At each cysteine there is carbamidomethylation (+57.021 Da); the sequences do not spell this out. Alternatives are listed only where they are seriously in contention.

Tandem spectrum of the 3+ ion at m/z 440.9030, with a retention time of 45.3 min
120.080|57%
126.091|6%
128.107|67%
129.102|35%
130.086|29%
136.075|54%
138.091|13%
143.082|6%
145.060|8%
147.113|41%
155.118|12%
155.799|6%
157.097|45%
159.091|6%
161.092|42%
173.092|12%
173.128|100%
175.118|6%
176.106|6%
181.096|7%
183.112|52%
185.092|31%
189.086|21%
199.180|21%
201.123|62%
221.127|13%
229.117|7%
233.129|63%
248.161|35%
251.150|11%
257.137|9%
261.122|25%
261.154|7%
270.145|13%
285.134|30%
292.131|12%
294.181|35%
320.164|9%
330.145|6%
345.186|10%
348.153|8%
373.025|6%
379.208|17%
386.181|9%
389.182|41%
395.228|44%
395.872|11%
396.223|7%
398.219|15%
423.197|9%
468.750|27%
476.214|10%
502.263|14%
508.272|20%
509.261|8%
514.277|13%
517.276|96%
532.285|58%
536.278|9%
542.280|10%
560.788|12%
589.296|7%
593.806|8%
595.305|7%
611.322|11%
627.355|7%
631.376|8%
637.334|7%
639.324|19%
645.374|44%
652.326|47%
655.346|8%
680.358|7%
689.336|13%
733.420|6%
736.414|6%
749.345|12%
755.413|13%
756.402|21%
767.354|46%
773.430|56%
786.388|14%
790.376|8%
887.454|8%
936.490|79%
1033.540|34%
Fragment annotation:
147.113,y1 +K
248.161,y2 +T
395.228,y3 +F
532.285,y4 +H
645.374,y5 +I
773.430,y6 +Q
936.490,y7 +Y
468.750,y7++
1033.540,y8 +P
517.276,y8++
345.186,y8+++
560.788,y9++ +S
611.322,y10++ +T
201.123,b2 +VT
129.102,y1-H2O
130.086,y1-NH3
514.277,y4-H2O
627.355,y5-H2O
755.413,y6-H2O
756.402,y6-NH3
508.272,y8-H2O++
183.112,b2-H2O
270.145,b3-H2O
173.128,a2
157.097,internal SP-CO
161.092,internal TS-CO
185.092,internal SP
189.086,internal TS
233.129,internal PY-CO
251.150,internal IH
257.137,internal HF-CO
261.122,internal PY
285.134,internal HF
292.131,internal YQ
330.145,internal SPY-H2O
348.153,internal SPY
379.208,internal QIH
386.181,internal HFT
389.182,internal PYQ
398.219,internal IHF
476.214,internal SPYQ
502.263,internal PYQI
639.324,internal PYQIH
786.388,internal PYQIHF
120.080,immonium F
136.075,immonium Y
Assignment: VTSPYQIHFTK
Posterior probability: 99%
Mods: none
Formula: C62H93N15O17
Precursor error: -0.2 ppm
Share of listed intensity explained: 74%
Neutral mass: 1319.687 Da
Peptide ends: one end was not made by the enzyme
Stretches of unproven order: none

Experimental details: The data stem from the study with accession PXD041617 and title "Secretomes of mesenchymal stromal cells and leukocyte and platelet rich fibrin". Sample organism: Homo sapiens. Conditioned media (48 h supplement-free culture or L-PRF), 3 kDa ultrafiltration, BCA assay, 10 µg protein trypsin digested; 0.5 µg peptides on Ultimate 3000 nano-LC with Orbitrap Exploris 480, label-free quantitation. Recorded for this sample: material: L-PRF conditioned medium; extract: conditioned medium, 3 kDa ultrafiltration. Proteolysis was carried out with trypsin. Fragmentation type: HCD.